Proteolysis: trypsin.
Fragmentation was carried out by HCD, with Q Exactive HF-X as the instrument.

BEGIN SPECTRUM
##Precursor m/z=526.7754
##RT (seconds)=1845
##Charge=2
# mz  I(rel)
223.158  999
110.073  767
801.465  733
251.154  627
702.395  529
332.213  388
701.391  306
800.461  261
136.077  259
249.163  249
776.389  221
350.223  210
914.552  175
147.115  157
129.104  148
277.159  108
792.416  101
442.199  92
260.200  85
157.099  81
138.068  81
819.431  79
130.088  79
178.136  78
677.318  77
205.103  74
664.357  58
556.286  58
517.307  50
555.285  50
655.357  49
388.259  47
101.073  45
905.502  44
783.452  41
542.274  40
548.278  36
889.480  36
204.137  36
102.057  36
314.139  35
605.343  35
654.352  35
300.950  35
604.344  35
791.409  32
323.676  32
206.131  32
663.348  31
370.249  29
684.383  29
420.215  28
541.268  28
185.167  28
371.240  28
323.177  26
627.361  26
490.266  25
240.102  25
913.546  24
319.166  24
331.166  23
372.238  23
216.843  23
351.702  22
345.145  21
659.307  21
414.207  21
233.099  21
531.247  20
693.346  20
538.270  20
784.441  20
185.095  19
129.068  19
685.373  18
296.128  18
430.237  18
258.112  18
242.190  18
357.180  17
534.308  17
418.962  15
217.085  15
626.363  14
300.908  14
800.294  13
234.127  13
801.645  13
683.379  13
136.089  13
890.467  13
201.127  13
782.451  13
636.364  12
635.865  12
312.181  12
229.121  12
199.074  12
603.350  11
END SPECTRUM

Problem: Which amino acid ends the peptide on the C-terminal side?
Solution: Lysine, K.

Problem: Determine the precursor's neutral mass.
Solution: The neutral mass is 1051.536 Da, from (m/z − 1.00728) × 2.

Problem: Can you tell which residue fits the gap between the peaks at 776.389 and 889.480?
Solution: The match is leucine or isoleucine (L/I): gap 113.091, residue mass 113.084.

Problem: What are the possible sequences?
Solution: {"YLVEQTDGK": "very high"}

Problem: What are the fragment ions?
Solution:
101.073,immonium Q
102.057,immonium E
129.104,y1-H2O
130.088,y1-NH3
136.077,immonium Y
147.115,y1
204.137,y2
249.163,a2
277.159,b2
319.166,y3
420.215,y4
531.247,y5-NH3
548.278,y5
659.307,y6-H2O
677.318,y6
776.389,y7
889.480,y8
Likely co-fragmented peptide: HIVPSEQLK (2+, m/z 525.81): b2 251.154, y2 260.200, b3 350.223, y3 388.259, y4 517.307, b5 534.308, y6 701.391, y7 800.461, y8 913.546